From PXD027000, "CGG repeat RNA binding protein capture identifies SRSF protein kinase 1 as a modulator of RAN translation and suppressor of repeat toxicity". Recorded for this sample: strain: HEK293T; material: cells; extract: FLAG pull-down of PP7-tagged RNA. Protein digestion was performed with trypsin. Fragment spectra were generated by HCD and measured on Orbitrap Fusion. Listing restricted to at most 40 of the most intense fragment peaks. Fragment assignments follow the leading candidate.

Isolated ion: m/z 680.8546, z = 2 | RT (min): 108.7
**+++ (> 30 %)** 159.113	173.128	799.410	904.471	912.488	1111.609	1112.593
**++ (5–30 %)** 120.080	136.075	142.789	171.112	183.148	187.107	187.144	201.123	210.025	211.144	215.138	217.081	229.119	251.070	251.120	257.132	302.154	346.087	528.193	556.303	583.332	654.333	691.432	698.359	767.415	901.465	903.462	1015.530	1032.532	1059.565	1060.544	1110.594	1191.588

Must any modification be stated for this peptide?
Yes, namely a heavy SILAC label on K12.

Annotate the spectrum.
  583.332 y5
  698.359 y6
  799.410 y7
  912.488 y8
  1059.565 y9
  171.112 b2
  302.154 b3
  120.080 imm. F

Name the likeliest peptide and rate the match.
1. VAMFLTDSNNIK(+8) (0.99)

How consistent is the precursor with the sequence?
Compared with the calculated m/z (680.8547), the error amounts to -0.1 ppm.

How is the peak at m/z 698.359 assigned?
Assignment for m/z 698.359: y6, i.e. the last 6 residues (DSNNIK), charge 1+.

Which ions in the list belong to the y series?
y5, y6, y7, y8 and y9.

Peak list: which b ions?
b2 and b3.